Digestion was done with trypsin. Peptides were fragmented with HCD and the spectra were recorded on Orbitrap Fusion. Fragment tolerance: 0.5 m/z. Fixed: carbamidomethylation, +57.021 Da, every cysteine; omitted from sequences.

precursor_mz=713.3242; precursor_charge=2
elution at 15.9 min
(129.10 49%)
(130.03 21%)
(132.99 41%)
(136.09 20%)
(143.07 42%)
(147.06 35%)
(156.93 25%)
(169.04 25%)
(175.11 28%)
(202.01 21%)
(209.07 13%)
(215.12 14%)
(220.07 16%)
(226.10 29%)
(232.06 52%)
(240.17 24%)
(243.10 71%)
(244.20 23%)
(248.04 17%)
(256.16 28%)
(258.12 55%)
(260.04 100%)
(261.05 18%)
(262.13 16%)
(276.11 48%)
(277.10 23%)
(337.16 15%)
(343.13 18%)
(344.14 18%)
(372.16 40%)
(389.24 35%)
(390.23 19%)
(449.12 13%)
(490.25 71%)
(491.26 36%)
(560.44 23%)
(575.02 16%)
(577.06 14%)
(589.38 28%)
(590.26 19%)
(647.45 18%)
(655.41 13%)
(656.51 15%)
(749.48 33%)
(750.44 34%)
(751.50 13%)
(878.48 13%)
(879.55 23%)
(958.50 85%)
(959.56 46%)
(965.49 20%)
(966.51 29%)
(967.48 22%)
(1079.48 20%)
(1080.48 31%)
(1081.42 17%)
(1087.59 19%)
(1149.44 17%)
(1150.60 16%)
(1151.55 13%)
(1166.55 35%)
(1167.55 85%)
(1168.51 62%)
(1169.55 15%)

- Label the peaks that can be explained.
  y1-H2O = 129.10, y1 = 147.06, a2 = 232.06, y2-H2O = 258.12, b2 = 260.04, y2 = 276.11, y3-NH3 = 372.16, y3 = 389.24, y4 = 490.25, y5 = 589.38, y6 = 749.48, y7 = 878.48, y8 = 965.49, y9 = 1079.48, y10-NH3 = 1149.44, y10 = 1166.55

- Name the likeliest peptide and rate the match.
  VCSNSECVTIEK
Match probability: 99%

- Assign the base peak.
  m/z: 260.04 | Ion: b2 | Description: the first 2 residues (VC), charge 1+

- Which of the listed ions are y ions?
  y1, y2, y3, y4, y5, y6, y7, y8, y9 and y10.

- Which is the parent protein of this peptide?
  ADAM metallopeptidase domain 7 (A0A8D1X8J8), residues 614 to 625 (other genes whose proteins hold it: 36).

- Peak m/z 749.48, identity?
  The ion y6 accounts for m/z 749.48: the last 6 residues (CVTIEK), charge 1+.